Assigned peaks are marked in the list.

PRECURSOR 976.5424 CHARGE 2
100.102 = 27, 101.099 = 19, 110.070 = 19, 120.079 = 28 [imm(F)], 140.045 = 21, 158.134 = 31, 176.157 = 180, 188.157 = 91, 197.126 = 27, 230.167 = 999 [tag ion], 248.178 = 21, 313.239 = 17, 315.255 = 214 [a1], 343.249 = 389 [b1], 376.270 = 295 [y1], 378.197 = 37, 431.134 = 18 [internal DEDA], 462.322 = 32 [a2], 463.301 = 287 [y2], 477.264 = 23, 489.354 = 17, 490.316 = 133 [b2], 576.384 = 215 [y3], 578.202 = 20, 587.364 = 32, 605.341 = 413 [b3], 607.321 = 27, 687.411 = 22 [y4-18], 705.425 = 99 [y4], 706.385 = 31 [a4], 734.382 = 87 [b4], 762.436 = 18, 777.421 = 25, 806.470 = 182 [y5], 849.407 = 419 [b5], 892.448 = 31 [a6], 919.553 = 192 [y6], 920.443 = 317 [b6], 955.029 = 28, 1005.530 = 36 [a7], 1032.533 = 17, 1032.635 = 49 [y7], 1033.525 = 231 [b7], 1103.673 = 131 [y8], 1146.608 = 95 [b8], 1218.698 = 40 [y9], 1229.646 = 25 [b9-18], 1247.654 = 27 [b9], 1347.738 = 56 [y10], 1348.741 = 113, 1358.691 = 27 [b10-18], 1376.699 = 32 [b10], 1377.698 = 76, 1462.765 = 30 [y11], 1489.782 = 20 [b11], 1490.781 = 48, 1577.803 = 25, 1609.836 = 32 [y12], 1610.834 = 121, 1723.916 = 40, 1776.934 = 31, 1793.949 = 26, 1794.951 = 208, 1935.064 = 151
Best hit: (tmt)-LFDEDAILTELSK(tmt)
Posterior probability: 0.90
Modifications: a TMT 6/10/11-plex tag on the N-terminus and a TMT 6/10/11-plex tag on K13; Elemental formula: C83[13C]8H148N16[15N]2O28; Monoisotopic mass: 1951.0920 Da; Precursor error: -11.1 ppm; Intensity explained: 77%; Order not fixed by the main ion series: none

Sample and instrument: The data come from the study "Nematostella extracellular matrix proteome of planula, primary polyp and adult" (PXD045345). Derived from Nematostella vectensis. Sample details: material: decellularized mesoglea (extracellular matrix). Proteins were subjected to digestion with trypsin. These spectra were measured on Q Exactive.